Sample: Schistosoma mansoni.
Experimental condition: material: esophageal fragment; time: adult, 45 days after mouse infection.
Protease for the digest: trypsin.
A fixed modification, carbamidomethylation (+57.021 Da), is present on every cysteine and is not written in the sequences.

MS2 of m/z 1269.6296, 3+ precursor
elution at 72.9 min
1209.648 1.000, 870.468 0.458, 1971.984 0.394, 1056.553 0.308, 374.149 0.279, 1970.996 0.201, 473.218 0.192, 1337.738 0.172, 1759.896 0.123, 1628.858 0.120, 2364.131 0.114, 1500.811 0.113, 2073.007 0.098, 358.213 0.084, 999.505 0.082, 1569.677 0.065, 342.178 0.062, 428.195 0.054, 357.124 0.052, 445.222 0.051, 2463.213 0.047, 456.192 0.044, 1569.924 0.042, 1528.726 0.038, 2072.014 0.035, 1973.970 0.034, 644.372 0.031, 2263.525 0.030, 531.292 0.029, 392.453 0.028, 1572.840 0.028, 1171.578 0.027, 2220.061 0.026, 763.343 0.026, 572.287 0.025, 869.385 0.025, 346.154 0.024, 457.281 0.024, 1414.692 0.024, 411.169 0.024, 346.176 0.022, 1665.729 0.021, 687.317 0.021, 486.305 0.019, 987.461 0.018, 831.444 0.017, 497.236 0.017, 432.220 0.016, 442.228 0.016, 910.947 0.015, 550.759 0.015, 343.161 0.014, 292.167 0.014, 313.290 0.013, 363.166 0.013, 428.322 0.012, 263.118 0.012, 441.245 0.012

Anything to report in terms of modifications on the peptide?
Modifications to report: none.

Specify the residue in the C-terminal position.
R, arginine.

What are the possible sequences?
MNQVVDQATPFIVGSFTPDMGAYKPIEPEIVQER
ID confidence: 99%
Other possibilities: none

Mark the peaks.
* 1209.648 = y10
* 870.468 = y7
* 1971.984 = y17
* 374.149 = b3
* 473.218 = b4
* 1337.738 = y11
* 1759.896 = y15
* 1628.858 = y14
* 2364.131 = y21
* 1500.811 = y12
* 2073.007 = y18
* 358.213 = int. PFI
* 999.505 = y8
* 342.178 = int. NQV
* 357.124 = b3-NH3
* 445.222 = a4
* 2463.213 = y22
* 456.192 = b4-NH3
* 644.372 = y5
* 531.292 = y4
* 2220.061 = y19
* 572.287 = b5
* 869.385 = b8-NH3
* 346.154 = a3
* 457.281 = int. PFIV
* 346.176 = int. TPF
* 687.317 = b6
* 987.461 = b9
* 432.220 = y3
* 442.228 = int. QVVD
* 343.161 = int. VDQ
* 292.167 = int. YK
* 441.245 = int. NQVV

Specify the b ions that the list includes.
b3, b4, b5, b6 and b9.

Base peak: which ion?
At m/z 1209.648: y10, corresponding to the last 10 residues (PIEPEIVQER), charge 1+.

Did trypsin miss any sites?
No missed cleavages.